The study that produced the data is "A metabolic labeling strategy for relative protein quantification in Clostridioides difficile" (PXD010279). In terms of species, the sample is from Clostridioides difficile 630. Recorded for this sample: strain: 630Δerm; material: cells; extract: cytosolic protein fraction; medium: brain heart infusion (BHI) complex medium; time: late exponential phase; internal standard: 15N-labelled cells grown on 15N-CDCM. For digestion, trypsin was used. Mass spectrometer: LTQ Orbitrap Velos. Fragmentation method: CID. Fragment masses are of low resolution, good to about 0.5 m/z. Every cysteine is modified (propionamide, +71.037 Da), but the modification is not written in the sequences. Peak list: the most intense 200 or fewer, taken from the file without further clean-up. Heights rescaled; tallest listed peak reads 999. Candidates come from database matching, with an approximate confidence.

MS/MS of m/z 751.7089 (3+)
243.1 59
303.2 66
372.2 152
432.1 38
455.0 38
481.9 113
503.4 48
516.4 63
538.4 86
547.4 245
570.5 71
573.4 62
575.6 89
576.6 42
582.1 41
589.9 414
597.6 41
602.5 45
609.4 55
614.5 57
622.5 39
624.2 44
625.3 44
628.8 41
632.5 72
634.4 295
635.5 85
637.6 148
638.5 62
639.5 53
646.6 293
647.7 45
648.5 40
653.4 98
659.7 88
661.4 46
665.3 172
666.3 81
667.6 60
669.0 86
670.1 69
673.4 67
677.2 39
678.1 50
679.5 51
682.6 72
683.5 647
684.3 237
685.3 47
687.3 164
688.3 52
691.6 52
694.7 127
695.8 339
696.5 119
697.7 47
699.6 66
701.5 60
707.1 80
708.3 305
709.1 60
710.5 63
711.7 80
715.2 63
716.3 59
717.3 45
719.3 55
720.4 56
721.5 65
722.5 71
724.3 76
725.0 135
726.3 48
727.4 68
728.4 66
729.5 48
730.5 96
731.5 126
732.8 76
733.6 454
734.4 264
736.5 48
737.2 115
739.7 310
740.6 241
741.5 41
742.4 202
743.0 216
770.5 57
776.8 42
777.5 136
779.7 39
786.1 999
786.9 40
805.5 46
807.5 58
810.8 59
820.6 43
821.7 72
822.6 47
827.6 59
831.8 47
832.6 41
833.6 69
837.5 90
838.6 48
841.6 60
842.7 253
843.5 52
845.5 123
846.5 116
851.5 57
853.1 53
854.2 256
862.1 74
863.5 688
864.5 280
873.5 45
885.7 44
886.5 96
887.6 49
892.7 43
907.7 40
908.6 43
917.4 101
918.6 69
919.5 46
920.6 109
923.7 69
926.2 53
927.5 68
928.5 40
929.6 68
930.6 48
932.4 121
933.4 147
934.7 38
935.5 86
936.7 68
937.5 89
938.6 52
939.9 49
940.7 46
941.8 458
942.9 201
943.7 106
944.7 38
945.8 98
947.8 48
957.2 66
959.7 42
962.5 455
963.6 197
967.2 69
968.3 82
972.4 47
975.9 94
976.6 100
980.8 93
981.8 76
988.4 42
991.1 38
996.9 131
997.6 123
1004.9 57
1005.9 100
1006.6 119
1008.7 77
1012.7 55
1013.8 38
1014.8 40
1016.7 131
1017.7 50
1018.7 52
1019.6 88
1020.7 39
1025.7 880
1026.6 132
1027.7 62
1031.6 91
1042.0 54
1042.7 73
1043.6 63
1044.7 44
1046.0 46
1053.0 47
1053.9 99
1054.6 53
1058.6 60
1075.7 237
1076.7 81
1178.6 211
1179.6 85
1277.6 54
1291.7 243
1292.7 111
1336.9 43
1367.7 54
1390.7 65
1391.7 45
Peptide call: IEEPTLSM(ox)NFLVNDSPFVGK, very strong, 99%
Elemental formula: C101H157N23O33S
Monoisotopic mass: 2252.1035 Da
Mass error: +0.6 ppm
Intensity explained: 45%
Cleavages seen: 13 of 19
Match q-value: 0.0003
Organism: Clostridioides difficile
Measured neutral mass: 2252.105 Da
Matched peaks: 547.4 -> y5; 634.4 -> y6; 863.5 -> y8; 962.5 -> y9; 481.9 -> y9^2+; 1075.7 -> y10; 538.4 -> y10^2+; 669.0 -> y12^2+; 742.4 -> y13^2+; 786.1 -> y14^2+; 842.7 -> y15^2+; 941.8 -> y17^2+; 243.1 -> b2; 372.2 -> b3; 683.5 -> b6; 770.5 -> b7; 917.4 -> b8; 1031.6 -> b9; 1178.6 -> b10; 589.9 -> b10^2+; 1291.7 -> b11; 646.6 -> b11^2+; 1390.7 -> b12; 695.8 -> b12^2+; 854.2 -> b15^2+; 1025.7 -> b18^2+; 733.6 -> y13-H2O^2+; 637.6 -> b11-H2O^2+; 1016.7 -> b18-H2O^2+; 635.5 -> y6 iso1; 684.3 -> b6 iso1; 864.5 -> y8 iso1; 918.6 -> b8 iso1; 963.6 -> y9 iso1; 1076.7 -> y10 iso1; 1179.6 -> b10 iso1; 1292.7 -> b11 iso1; 1391.7 -> b12 iso1